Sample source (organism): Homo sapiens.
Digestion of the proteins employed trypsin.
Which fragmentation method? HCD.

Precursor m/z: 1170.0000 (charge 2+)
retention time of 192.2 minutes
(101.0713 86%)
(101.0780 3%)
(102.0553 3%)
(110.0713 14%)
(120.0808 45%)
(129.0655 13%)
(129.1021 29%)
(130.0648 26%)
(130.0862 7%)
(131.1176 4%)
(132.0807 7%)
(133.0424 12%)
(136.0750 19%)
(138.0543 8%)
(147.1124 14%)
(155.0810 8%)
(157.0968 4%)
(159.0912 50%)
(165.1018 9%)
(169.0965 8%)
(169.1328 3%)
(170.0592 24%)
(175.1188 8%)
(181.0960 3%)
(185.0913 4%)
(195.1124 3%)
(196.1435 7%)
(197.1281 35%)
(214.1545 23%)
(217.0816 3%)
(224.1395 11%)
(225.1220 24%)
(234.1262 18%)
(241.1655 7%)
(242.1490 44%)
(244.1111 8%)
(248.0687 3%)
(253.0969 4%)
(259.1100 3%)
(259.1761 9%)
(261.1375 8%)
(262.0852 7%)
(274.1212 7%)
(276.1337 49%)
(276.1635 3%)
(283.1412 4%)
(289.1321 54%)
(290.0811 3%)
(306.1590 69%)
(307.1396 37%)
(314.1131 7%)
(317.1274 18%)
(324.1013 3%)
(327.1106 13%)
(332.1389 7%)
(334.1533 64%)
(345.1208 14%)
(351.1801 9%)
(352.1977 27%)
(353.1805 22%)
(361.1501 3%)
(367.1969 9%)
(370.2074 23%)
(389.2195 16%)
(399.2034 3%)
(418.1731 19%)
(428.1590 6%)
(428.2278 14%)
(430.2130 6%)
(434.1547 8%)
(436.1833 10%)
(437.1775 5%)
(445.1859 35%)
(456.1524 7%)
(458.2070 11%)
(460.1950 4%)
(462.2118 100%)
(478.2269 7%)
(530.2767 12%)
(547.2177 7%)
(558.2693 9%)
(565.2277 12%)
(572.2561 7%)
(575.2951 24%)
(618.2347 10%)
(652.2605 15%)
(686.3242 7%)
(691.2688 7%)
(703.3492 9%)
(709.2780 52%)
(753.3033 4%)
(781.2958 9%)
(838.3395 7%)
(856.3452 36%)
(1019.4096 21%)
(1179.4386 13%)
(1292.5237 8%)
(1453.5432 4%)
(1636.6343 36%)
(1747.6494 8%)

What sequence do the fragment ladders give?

Charge 2+ and m/z 1170.0000 put the neutral mass of the precursor at 2337.985 Da.

y series (read from the C-terminus; start 19.018, water plus a proton):
y1 147.1124: +128.0946 = K
y2 307.1396: +160.0272 = C(+57.02)
y3 436.1833: +129.0437 = E
y4 565.2277: +129.0444 = E
y5 652.2605: +87.0328 = S
y6 709.2780: +57.0175 = G
y7 856.3452: +147.0672 = F
y8 1019.4096: +163.0644 = Y
y9 1179.4386: +160.0290 = C(+57.02)
y10 1292.5237: +113.0851 = L/I
y(n) 1636.6343: +344.1106 = unidentified residues
Between the last y ion and the whole peptide (MH+): 702.36 = unidentified residues

b ions, from the N-terminus, starting at a proton (1.007):
b2 334.1533: +333.1460 = a gap, perhaps F + W
b3 462.2118: +128.0585 = Q
b4 575.2951: +113.0833 = L/I
b5 703.3492: +128.0541 = Q

Result: [333.1460 Da]QLQ[344.1106 Da]LC[+57.0215]YFGSEEC[+57.0215]K, incomplete where a mass is shown. Any L could be I.

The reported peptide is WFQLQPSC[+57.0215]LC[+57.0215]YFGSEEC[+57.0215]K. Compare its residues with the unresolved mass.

- WF: calculated 333.148, observed 333.1460
- PSC[+57.0215]: calculated 344.115, observed 344.1106
Whole peptide: calculated 2337.986 Da, measured 2337.985.

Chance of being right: 0.99
Interpreted peaks: 101.0713 (immonium Q), 102.0553 (immonium E), 120.0808 (immonium F), 129.1021 (y1-H2O), 130.0862 (y1-NH3), 133.0424 (immonium C(cam)), 136.0750 (immonium Y), 147.1124 (y1), 157.0968 (internal PS-CO), 159.0912 (immonium W), 185.0913 (internal PS), 214.1545 (internal QL-CO), 217.0816 (internal SE), 242.1490 (internal QL), 248.0687 (internal SC[+57.0215]), 262.0852 (internal EC[+57.0215]-CO), 274.1212 (internal C[+57.0215]L), 276.1337 (internal FQ), 289.1321 (y2-H2O), 290.0811 (internal EC[+57.0215]), 306.1590 (a2), 307.1396 (y2), 324.1013 (internal C[+57.0215]Y), 327.1106 (internal PSC[+57.0215]-H2O), 334.1533 (b2), 345.1208 (internal PSC[+57.0215]), 361.1501 (internal SC[+57.0215]L), 370.2074 (internal QLQ), 389.2195 (internal FQL), 418.1731 (y3-H2O), 436.1833 (y3), 445.1859 (b3-NH3), 458.2070 (internal PSC[+57.0215]L), 462.2118 (b3), 547.2177 (y4-H2O), 558.2693 (b4-NH3), 565.2277 (y4), 575.2951 (b4), 618.2347 (internal PSC[+57.0215]LC[+57.0215]), 652.2605 (y5), 686.3242 (b5-NH3), 691.2688 (y6-H2O), 703.3492 (b5), 709.2780 (y6), 781.2958 (internal PSC[+57.0215]LC[+57.0215]Y), 838.3395 (y7-H2O), 856.3452 (y7), 1019.4096 (y8), 1179.4386 (y9), 1292.5237 (y10), 1636.6343 (y13)